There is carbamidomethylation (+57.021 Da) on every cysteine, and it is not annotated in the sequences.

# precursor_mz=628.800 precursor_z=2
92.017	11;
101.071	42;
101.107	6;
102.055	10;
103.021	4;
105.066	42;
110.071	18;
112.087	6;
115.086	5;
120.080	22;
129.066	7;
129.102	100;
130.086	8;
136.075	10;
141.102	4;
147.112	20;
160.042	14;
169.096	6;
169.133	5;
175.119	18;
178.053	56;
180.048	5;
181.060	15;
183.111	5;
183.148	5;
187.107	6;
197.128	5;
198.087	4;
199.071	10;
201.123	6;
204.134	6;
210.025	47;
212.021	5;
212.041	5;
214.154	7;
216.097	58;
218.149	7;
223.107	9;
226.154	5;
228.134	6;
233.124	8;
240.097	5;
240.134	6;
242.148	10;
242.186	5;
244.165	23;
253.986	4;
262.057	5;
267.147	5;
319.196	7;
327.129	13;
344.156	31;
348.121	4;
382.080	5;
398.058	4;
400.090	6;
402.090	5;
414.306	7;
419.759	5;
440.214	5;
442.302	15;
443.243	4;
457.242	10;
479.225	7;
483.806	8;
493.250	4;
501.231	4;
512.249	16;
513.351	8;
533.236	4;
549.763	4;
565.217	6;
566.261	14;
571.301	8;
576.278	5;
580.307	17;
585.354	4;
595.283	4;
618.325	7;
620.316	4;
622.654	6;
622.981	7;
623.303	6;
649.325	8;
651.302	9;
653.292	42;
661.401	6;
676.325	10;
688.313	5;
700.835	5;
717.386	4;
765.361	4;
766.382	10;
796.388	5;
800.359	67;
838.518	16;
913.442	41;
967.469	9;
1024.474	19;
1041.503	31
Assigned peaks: y1 +K at 147.112; y2 +A at 218.149; y3 +T at 319.196; y4 +C at 479.225; y5 +S at 566.261; y6 +S at 653.292; y7 +F at 800.359; y8 +L at 913.442; y9 +Q at 1041.503; b2 +SQ at 216.097; b3 +Q at 344.156; b4 +L at 457.242; y1-H2O at 129.102; y1-NH3 at 130.086; y2-NH3 at 201.123; y9-NH3 at 1024.474; y9-H2O²⁺ at 512.249; y10-H2O²⁺ at 576.278; b2-H2O at 198.087; b2-NH3 at 199.071; b3-NH3 at 327.129; b4-NH3 at 440.214; imm Q at 101.071; imm K at 101.107; imm F at 120.080
Plausible peptides:
- SQQLFSSCTAK | confident, 99%
PTMs: only the fixed ones | Molecular formula: C52H85N15O19S | Backbone bonds with an ion: 9 of 10

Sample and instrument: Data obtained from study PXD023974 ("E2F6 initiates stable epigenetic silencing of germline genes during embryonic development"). Taxonomy: Mus musculus. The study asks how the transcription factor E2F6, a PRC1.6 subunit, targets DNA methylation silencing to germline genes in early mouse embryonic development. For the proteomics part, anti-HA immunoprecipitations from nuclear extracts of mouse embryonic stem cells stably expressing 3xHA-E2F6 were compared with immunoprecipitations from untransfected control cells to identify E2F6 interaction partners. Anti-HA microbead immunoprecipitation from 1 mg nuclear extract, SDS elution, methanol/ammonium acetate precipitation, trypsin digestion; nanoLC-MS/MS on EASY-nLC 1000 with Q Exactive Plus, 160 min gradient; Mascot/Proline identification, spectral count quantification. Sample conditions: strain: E14TG2a embryonic stem cells; material: nuclear extract; genotype: 3xHA-E2F6 expressing; treatment: anti-HA immunoprecipitation. Note that the instrument was Q Exactive Plus.